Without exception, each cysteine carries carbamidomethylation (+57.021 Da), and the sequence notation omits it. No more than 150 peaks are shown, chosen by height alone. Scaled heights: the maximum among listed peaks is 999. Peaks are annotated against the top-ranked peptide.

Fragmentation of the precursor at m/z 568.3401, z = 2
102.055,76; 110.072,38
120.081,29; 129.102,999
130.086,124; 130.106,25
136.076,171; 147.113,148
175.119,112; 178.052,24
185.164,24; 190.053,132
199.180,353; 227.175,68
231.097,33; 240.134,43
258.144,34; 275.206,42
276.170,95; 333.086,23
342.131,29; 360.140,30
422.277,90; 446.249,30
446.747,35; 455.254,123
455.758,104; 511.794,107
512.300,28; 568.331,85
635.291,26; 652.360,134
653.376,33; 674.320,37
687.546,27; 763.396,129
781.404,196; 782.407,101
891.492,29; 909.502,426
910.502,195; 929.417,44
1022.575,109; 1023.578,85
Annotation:
- 147.113: y1
- 275.206: y2
- 422.277: y3
- 652.360: y5
- 781.404: y6
- 909.502: y7
- 455.254: y7 2+
- 1022.575: y8
- 511.794: y8 2+
- 227.175: b2
- 129.102: y1-H2O
- 130.086: y1-NH3
- 763.396: y6-H2O
- 891.492: y7-H2O
- 446.249: y7-H2O 2+
- 446.747: y7-NH3 2+
- 199.180: a2
- 231.097: internal ET
- 240.134: internal KE-H2O
- 258.144: internal KE
- 276.170: internal FK
- 342.131: internal ETE-H2O
- 360.140: internal ETE
- 102.055: immonium E
- 120.081: immonium F
- 130.106: y1-H2O isotope
- 455.758: y7 2+ isotope
- 512.300: y8 2+ isotope
- 782.407: y6 isotope
- 910.502: y7 isotope
- 1023.578: y8 isotope
Best candidate: ILKETEFKK [high]
Elemental formula: C53H90N12O15
Calculated monoisotopic mass: 1134.6649 Da
Mass error: +0.7 ppm
Explained intensity: 84%
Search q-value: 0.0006
Source protein: Epidermal growth factor receptor (EGFR, P00533)
Stretches of unproven order: T5-E6

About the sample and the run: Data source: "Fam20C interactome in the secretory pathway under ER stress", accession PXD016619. The biological material was derived from Homo sapiens. Digestion enzyme: trypsin. Fragmentation by HCD; spectra measured on Q Exactive.